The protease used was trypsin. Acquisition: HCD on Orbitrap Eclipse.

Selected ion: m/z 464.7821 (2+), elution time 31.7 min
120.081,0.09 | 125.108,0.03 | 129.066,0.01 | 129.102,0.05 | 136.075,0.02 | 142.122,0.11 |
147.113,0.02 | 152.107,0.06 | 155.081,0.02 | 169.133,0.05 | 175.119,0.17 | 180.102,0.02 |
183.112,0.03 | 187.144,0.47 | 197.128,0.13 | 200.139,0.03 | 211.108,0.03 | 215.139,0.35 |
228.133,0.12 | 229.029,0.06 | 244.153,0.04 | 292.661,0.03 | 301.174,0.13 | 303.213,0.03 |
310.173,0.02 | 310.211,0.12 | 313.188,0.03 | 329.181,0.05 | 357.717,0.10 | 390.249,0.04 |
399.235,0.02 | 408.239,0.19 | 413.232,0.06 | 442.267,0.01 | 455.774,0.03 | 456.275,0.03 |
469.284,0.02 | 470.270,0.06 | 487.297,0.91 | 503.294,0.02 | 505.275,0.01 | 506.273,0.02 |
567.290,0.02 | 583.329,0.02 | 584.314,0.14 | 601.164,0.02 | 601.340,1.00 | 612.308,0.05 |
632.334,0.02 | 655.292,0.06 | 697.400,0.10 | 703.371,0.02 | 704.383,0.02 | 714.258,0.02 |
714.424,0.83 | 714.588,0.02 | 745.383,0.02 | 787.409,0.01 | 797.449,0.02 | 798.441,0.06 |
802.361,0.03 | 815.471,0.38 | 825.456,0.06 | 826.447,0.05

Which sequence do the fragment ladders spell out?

Precursor m/z = 464.7821, charge = 2+, neutral mass = 927.550 Da.

The y-ion series, read from the C-terminus, with a start of 19.018 (water plus a proton):
y1 175.119: +156.101 = R
y2 303.213: +128.094 = K
y3 390.249: +87.036 = S
y4 487.297: +97.048 = P
y5 601.340: +114.043 = N
y6 714.424: +113.084 = L/I
y7 815.471: +101.047 = T
Step from the final y ion to the whole peptide (MH+): 113.09 = L/I

With a proton (1.007) as the starting point, the b ladder from the N-terminus reads:
b2 215.139: +214.132 = a gap that could be L/I + T
b4 442.267: +227.128 = a gap that could be A + R, or L/I + N, or Q + V

The peptide that matches is LTINPSKR, with a calculated mass of 927.550 Da. The ladders do not distinguish L from I.

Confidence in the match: very high
Ions assigned: 175.12: y1, 303.21: y2, 390.25: y3, 487.30: y4, 244.15: y4(2+), 601.34: y5, 301.17: y5(2+), 714.42: y6, 357.72: y6(2+), 815.47: y7, 408.24: y7(2+), 215.14: b2, 442.27: b4, 469.28: y4-H2O, 470.27: y4-NH3, 583.33: y5-H2O, 584.31: y5-NH3, 292.66: y5-NH3(2+), 697.40: y6-NH3, 798.44: y7-NH3, 399.24: y7-H2O(2+), 197.13: b2-H2O, 310.21: b3-H2O, 187.14: a2, 455.77: precursor-H2O(2+), 200.14: int(IN-CO), 228.13: int(IN), 313.19: int(PSK), 329.18: int(TIN), 456.28: precursor-H2O(2+) 13C